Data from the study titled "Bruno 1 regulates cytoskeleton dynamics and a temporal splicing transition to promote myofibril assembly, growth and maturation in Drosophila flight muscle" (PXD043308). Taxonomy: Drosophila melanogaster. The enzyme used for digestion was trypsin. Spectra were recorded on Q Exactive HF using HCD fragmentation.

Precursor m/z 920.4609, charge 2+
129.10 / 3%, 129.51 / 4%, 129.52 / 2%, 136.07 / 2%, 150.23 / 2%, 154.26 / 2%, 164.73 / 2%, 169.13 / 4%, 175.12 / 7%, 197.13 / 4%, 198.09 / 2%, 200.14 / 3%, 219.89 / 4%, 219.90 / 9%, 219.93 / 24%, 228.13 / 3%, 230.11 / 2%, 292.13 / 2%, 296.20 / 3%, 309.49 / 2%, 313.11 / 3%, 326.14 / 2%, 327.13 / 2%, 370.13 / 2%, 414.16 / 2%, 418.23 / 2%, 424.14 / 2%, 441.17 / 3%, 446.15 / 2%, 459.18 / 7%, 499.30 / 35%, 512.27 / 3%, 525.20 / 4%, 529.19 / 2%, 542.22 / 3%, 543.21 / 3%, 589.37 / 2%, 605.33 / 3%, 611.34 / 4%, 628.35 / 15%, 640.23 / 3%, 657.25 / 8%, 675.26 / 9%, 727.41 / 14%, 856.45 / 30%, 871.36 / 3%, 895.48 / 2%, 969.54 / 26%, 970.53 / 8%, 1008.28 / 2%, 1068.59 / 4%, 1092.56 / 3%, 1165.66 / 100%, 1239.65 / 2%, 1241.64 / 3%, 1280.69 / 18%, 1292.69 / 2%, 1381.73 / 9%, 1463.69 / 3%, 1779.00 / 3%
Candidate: AGTNDTDPVIEVEPAGVR [0.99]
Modified residues: none | Chemical formula: C77H126N22O30 | Theoretical neutral mass: 1838.9010 Da | Mass error: +3.4 ppm | Intensity explained: 71% | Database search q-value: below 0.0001 | Residues whose order the peaks leave open: A1-T3, N4-D5, P14-V17
Matched peaks: 175.12: y1, 499.30: y5, 628.35: y6, 727.41: y7, 856.45: y8, 969.54: y9, 1068.59: y10, 1165.66: y11, 1280.69: y12, 1381.73: y13, 230.11: b3, 459.18: b5, 675.26: b7, 871.36: b9, 326.14: b4-18, 327.13: b4-17, 441.17: b5-18, 542.22: b6-18, 543.21: b6-17, 657.25: b7-18, 169.13: PV-28 internal, 197.13: PV internal, 228.13: AGV internal